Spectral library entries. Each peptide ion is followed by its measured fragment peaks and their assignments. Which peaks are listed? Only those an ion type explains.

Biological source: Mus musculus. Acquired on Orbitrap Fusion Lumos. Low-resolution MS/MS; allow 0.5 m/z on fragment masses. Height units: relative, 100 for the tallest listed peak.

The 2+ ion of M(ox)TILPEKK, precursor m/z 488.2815
129.05	67	y1-18
147.02	26	y1
221.06	27	a2
231.02	21	b2-18
249.09	44	b2
275.12	48	y2
344.21	22	b3-18
362.14	55	b3
501.32	100	y4
614.38	30	y5
727.51	23	y6
Probability: 99%